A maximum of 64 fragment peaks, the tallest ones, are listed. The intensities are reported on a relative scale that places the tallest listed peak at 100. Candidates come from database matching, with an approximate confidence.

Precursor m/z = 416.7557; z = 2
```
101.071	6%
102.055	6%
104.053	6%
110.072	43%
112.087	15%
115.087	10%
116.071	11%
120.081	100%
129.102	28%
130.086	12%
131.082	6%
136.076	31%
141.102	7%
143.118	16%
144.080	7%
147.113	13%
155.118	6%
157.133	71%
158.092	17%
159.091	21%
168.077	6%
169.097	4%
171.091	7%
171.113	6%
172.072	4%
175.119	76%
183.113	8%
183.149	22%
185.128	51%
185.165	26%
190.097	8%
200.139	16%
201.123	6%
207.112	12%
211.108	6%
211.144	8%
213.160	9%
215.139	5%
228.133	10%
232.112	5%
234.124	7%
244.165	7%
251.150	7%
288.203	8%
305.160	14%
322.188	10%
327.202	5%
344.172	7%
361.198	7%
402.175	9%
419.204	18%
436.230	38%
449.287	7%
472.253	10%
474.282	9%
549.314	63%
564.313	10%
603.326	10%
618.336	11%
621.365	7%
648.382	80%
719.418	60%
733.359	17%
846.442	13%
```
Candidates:
#1 LAVINFR	0.99
Modified residues: none
Chemical formula: C39H65N11O9
Error: +0.2 ppm
Share of listed intensity explained: 60%
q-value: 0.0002
Protein: LisH domain-containing protein (NCU06838, Q1K8X0)
Precursor neutral mass: 831.497 Da
Order not fixed by the main ion series: none
Fragment ions:
y1 +R: 175.119
y2 +F: 322.188
y3 +N: 436.230
y4 +I: 549.314
y5 +V: 648.382
y6 +A: 719.418
b2 +LA: 185.128
y1-17: 158.092
y2-17: 305.160
y3-17: 419.204
a2: 157.133
internal AV-28: 143.118
internal AV: 171.113
internal VI-28: 185.165
internal IN-28: 200.139
internal VI: 213.160
internal IN: 228.133
internal VIN: 327.202
immonium R-17: 112.087
immonium F: 120.081

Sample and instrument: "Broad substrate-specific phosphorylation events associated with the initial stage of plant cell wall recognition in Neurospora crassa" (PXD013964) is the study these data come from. The sample under study is from Neurospora crassa. The study asks how Neurospora crassa changes protein phosphorylation in the first minutes after sensing plant cell wall-related sugars. Sucrose-grown wild-type mycelium was starved briefly, then shifted for 2 min to D-galacturonic acid plus L-rhamnose, D-glucose, D-xylose, cellobiose or glucomannodextrins, or kept for 1 h without carbon, with 4 biological replicates. Global proteome and IMAC-enriched phosphoproteome were measured label-free. Experimental condition: strain: FGSC 2489; genotype: wild type; medium: Vogel's salts, pre-grown on 2% sucrose; treatment: glucomannodextrins; dose: 2 mM; time: 2 minute. Protease for the digest: trypsin. Instrument = Q Exactive.